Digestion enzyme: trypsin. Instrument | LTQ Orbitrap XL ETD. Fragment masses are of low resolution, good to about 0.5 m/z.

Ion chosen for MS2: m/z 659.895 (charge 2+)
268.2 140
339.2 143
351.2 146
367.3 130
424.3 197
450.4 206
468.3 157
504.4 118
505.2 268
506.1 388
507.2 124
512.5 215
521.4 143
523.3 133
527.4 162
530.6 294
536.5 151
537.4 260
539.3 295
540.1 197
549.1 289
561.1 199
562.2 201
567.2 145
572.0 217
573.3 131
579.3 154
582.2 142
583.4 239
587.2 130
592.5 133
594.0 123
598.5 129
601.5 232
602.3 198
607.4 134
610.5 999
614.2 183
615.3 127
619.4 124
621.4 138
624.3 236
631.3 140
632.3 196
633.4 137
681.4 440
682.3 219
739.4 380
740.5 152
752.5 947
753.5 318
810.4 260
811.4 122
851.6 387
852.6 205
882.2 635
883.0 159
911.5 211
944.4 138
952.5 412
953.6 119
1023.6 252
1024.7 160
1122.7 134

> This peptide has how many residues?
14 residues in total.

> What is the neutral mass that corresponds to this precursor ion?
From (m/z − 1.00728) × 2 we get 1317.775 Da.

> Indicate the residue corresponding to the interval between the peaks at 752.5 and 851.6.
Measured gap 99.1 versus residue mass 99.1: a match to valine (V).

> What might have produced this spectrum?
#1 VPVATVAAAHAALK: confident

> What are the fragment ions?
a3 at 268.2 | a4 at 339.2 | b4 at 367.3 | b5-H2O at 450.4 | b5 at 468.3 | y11(2+) at 512.5 | y5 or a6 at 539.3 | b6 at 567.2 | y6 or y13(2+) at 610.5 | y7 at 681.4 | y7 M+1 at 682.3 | y8 at 752.5 | y8 M+1 at 753.5 | y9 at 851.6 | y9 M+1 at 852.6 | y10 at 952.5 | y10 M+1 at 953.6 | y11 at 1023.6 | y11 M+1 at 1024.7 | y12 at 1122.7

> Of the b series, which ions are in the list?
b4, b5 and b6.

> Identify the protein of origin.
Pyruvate, phosphate dikinase (C3747_44g137, A0A2V2WXN9), residues 884 to 897 (not unique: other genes encoding it, 3).

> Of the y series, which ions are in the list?
y7, y8, y9, y10, y11 and y12.

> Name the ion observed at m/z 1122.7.
The ion y12 accounts for m/z 1122.7: the last 12 residues (VATVAAAHAALK), charge 1+.